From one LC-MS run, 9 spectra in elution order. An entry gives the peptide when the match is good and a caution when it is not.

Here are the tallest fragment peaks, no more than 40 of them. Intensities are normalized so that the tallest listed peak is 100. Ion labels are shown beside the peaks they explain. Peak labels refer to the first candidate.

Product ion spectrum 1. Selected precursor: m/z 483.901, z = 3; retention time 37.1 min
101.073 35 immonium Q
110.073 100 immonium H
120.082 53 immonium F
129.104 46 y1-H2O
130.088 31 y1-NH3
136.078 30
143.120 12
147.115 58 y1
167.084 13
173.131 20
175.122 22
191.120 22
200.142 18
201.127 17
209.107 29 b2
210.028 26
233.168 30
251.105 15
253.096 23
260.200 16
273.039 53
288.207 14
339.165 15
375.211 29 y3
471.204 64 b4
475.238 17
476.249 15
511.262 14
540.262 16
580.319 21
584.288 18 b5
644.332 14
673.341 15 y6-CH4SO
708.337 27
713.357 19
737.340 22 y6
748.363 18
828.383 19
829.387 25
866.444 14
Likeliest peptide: HAFDLQSM[Oxidation]QPMK isolated at M+1 [confident]
PTMs: oxidation on M8
Molecular formula: C62H97N17O19S2
Calculated mass: 1447.6588 Da

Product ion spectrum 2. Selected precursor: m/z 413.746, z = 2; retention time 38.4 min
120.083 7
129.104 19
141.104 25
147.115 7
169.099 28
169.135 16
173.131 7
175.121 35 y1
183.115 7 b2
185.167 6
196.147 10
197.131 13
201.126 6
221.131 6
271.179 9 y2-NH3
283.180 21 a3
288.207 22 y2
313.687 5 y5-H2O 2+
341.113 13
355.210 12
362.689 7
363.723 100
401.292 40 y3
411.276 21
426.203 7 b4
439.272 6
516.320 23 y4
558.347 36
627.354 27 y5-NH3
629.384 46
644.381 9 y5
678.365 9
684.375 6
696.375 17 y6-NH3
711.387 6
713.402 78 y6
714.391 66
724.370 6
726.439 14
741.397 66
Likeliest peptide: IS[Dehydrated]QDILR [probable]
PTMs: dehydration on S2
Molecular formula: C36H63N11O11
Calculated mass: 825.4709 Da

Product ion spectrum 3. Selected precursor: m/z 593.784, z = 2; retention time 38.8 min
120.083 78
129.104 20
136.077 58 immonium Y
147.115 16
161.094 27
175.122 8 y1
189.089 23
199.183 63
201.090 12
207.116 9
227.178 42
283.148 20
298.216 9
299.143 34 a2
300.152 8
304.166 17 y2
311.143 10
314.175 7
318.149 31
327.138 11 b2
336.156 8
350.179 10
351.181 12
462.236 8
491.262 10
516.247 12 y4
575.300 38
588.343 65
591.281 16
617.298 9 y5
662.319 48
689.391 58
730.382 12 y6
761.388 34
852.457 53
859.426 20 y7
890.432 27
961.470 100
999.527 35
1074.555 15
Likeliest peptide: YYELTPDER isolated at M+1 [probable]
PTMs: none
Molecular formula: C53H76N12O19
Calculated mass: 1184.5350 Da
Species: Leuconostoc gelidum

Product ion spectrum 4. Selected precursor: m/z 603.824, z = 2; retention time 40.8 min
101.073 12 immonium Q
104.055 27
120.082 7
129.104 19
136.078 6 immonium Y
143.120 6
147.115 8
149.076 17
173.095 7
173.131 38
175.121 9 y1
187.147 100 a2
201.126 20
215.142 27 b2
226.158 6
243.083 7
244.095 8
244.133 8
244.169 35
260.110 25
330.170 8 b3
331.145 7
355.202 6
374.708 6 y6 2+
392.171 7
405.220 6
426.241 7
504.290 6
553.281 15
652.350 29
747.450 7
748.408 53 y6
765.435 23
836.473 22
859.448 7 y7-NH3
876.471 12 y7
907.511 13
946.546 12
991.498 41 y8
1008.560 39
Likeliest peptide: TIDQPYELAR isolated at M+1 [likely]

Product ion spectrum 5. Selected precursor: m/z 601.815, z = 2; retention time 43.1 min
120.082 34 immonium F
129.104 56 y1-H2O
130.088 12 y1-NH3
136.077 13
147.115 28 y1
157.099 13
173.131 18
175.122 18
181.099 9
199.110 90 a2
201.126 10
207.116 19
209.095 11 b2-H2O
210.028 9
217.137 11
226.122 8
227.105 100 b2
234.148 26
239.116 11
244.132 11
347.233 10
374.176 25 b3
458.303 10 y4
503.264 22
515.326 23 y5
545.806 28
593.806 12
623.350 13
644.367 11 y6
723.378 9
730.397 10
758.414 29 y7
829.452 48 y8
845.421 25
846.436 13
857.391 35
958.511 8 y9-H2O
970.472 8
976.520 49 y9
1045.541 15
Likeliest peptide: [Delta:H(2)C(2)]-EAFANEGPTLK [probable]
PTMs: an acetaldehyde adduct on the N-terminus
Calculated mass: 1201.5979 Da
Species: Leuconostoc gelidum

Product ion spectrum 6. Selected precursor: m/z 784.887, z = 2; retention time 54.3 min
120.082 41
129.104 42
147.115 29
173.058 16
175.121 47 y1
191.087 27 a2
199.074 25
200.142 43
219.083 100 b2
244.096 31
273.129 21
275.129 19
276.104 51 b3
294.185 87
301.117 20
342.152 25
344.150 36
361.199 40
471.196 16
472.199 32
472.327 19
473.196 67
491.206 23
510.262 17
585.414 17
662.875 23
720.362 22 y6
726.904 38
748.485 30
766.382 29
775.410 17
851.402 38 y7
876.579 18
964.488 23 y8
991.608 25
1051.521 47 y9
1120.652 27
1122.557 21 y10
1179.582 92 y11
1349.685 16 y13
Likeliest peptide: M[Oxidation]AGIGASIMSEISER isolated at M+1 [confident]
PTMs: oxidation on M1
Molecular formula: C63H110N18O24S2
Calculated mass: 1566.7382 Da

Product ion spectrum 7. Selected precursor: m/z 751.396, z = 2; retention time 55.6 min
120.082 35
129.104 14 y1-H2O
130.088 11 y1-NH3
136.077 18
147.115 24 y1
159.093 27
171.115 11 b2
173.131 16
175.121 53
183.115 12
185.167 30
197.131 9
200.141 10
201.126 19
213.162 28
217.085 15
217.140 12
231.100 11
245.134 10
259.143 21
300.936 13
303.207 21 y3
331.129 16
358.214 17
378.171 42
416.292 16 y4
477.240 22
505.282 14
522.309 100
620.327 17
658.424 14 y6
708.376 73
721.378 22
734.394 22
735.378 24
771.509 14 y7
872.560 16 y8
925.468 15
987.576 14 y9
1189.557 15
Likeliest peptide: LGN[Deamidated]DNDTLEILGVK [possible]; or LGNDN[Deamidated]DTLEILGVK [unlikely]
Species: Leuconostoc gelidum

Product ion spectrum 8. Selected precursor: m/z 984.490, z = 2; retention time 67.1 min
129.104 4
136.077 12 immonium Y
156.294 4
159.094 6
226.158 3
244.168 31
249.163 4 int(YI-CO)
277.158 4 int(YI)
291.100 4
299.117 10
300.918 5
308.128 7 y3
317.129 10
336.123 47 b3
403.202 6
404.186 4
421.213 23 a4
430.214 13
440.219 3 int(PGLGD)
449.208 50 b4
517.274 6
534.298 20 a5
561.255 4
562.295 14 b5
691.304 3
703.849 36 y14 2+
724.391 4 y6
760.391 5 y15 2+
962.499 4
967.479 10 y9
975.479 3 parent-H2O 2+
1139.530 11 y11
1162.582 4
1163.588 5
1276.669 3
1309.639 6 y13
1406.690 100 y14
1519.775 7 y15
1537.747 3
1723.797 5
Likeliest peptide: N[Deamidated]GYIIPGLGDAGDRLFGTM [probable]
PTMs: deamidation on N1
Molecular formula: C87H134N22O28S
Calculated mass: 1966.9459 Da

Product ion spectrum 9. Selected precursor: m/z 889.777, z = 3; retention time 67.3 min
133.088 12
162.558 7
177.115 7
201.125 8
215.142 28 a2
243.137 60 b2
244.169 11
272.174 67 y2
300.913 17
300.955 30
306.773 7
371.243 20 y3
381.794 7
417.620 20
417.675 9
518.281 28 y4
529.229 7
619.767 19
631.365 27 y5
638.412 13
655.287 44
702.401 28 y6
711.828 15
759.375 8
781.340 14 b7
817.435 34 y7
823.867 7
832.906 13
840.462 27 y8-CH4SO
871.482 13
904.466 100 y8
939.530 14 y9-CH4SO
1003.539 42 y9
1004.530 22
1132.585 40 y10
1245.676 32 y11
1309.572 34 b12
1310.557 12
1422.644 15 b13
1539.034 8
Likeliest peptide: IESQEGIDNLDAILEVSDALM[Oxidation]VPR with an aluminium ion in place of three protons (+23.958 Da); the site is not settled [probable]
Species: Leuconostoc gelidum

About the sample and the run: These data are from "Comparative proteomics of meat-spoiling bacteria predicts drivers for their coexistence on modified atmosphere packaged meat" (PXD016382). Sample conditions: material: bacterial cells; medium: meat simulation medium; time: exponential growth phase. The enzyme used for digestion was trypsin. The measurements used Q Exactive HF-X as the mass spectrometer and HCD for fragmentation.